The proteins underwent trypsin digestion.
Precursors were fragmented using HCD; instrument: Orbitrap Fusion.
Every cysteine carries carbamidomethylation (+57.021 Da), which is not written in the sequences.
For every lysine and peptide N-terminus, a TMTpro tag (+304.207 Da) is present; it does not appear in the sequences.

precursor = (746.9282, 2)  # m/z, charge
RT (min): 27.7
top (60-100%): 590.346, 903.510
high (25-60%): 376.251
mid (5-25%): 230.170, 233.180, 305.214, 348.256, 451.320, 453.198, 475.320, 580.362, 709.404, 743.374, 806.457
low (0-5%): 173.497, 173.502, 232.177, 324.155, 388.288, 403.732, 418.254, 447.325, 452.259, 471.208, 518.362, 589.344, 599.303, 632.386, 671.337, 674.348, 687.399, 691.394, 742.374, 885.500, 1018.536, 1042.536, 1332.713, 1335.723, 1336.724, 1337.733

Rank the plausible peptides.
AVDPPEEK
Estimated probability: 0.99
Also possible: none

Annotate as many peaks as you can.
cleaved tag at 305.214; PPE internal at 324.155; a1 at 348.256; b1 at 376.251; y4++ at 403.732; a2 at 447.325; y1 at 451.320; y5++ at 452.259; PPEE internal at 453.198; b2 at 475.320; y2 at 580.362; b3 at 590.346; b4 at 687.399; y3-H2O at 691.394; y3 at 709.404; y4 at 806.457; y5-H2O at 885.500; y5 at 903.510; y6 at 1018.536; b7 at 1042.536

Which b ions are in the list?
b1, b2, b3, b4 and b7.

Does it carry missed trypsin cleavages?
Zero.

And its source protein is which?
Ankyrin 3 (Ank3, A0ABK0M8U1), residues 2723 to 2730.